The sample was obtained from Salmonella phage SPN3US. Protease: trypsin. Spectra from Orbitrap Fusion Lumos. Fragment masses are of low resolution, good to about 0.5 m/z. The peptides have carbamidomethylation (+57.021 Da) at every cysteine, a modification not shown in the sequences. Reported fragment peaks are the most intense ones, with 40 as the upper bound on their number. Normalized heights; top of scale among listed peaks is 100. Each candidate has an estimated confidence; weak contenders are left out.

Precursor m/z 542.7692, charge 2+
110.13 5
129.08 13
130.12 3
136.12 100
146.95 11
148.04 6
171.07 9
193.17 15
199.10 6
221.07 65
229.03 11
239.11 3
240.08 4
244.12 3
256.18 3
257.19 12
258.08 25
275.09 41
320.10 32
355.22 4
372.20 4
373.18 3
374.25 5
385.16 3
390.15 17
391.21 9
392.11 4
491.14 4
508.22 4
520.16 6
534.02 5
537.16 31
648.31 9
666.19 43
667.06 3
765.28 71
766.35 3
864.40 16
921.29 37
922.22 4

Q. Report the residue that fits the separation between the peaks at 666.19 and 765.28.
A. For a gap of 99.09, the match is valine (V), with residue mass 99.07.

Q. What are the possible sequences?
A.
1. YGVVEFDQK	99%

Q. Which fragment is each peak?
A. 129.08 is y1-H2O, 146.95 is y1, 221.07 is b2, 257.19 is y2-H2O, 258.08 is y2-NH3, 275.09 is y2, 320.10 is b3, 372.20 is y3-H2O, 374.25 is y6-H2O++, 390.15 is y3, 537.16 is y4, 648.31 is y5-H2O, 666.19 is y5, 667.06 is y5 isotope, 765.28 is y6, 766.35 is y6 isotope, 864.40 is y7, 921.29 is y8, 922.22 is y8 isotope

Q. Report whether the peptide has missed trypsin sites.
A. There are none.

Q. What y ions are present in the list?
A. y1, y2, y3, y4, y5, y6, y7 and y8.

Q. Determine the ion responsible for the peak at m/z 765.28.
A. Assignment for m/z 765.28: y6, i.e. the last 6 residues (VEFDQK), charge 1+.